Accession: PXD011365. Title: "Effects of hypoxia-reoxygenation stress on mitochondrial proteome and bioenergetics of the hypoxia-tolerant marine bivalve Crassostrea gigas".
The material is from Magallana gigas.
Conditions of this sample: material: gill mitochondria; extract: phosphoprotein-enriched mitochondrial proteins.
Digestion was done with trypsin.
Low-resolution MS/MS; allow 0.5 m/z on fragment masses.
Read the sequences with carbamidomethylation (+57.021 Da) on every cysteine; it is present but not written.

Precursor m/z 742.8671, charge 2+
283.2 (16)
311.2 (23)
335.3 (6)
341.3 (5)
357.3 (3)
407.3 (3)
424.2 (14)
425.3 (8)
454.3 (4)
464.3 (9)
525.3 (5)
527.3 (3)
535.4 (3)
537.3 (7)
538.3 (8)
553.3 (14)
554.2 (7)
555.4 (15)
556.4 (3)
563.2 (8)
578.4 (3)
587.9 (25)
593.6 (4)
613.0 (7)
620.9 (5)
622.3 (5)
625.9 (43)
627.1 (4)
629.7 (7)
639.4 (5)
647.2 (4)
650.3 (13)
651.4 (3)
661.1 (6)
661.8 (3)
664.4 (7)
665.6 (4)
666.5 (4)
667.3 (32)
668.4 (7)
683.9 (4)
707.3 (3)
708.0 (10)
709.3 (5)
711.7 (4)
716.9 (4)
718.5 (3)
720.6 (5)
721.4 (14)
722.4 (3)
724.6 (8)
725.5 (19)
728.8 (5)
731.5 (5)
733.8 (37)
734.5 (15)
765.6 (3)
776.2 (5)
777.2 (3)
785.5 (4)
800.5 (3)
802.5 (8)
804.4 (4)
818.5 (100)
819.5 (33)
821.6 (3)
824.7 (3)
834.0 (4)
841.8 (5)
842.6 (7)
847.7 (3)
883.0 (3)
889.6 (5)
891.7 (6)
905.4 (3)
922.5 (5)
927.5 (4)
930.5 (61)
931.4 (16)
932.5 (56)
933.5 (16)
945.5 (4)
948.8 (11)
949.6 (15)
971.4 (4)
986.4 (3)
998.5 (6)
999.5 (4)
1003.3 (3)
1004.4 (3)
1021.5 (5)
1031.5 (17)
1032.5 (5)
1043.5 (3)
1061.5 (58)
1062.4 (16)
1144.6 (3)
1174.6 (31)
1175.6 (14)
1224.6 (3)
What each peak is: 335.3 y3; 464.3 y4; 563.2 y5; 664.4 y6; 721.4 y7; 818.5 y8; 932.5 y9; 1061.5 y10; 1174.6 y11; 587.9 y11(2+); 311.2 b2; 424.2 b3; 553.3 b4; 667.3 b5; 922.5 b8; 1021.5 b9; 800.5 y8-18; 1043.5 y10-18; 650.3 b5-17; 804.4 b7-17; 905.4 b8-17; 283.2 a2; 525.3 a4; 733.8 p-18(2+); 554.2 b4 13C; 651.4 b5-17 13C; 668.4 b5 13C; 722.4 y7 13C; 819.5 y8 13C; 933.5 y9 13C; 1062.4 y10 13C; 1175.6 y11 13C
Assignment: YFIENPGTVESTK
Confidence: 99%
Modifications: none; Formula: C67H101N15O23; Theoretical neutral mass: 1483.7195 Da; Error: +0.1 ppm; Explained intensity: 55%; Source protein: CSN12-like protein (CGI_10015713, K1R9I0); Location: 832-844; Organism: Magallana gigas; Precursor neutral mass: 1483.720 Da; Order taken from the database: Y1-F2, S11-K13